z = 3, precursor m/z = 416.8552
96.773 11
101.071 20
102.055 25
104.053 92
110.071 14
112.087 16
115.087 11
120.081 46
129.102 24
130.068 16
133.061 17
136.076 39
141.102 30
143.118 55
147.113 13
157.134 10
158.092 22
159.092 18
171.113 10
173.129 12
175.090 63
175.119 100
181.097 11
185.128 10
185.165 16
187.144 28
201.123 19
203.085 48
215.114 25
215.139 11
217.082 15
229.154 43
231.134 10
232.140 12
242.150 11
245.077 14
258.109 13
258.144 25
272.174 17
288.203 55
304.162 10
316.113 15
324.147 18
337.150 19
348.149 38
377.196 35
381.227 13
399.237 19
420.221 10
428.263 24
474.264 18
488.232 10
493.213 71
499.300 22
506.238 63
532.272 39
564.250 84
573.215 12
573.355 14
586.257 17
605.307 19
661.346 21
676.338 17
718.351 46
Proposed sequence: DEADAAAVEAMR
Confidence: 99%
Not ruled out: none found
PTMs: none; Calculated mass: 1247.5452 Da; Intensity explained: 28%; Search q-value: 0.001; Order not fixed by the main ion series: D1-E2, D4-A6, A10-M11
Fragment ions:
mz,ion
175.12,y1+
377.20,y3+
506.24,y4+
605.31,y5+
676.34,y6+
245.08,b2+
316.11,b3+
573.22,b6+
158.09,y1-NH3+
488.23,y4-H2O+
217.08,a2+
242.15,AAV internal
258.11,ADA internal
102.06,immonium E
104.05,immonium M
112.09,immonium R-NH3

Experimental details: Protein digestion was performed with trypsin. Setup: Q Exactive, HCD.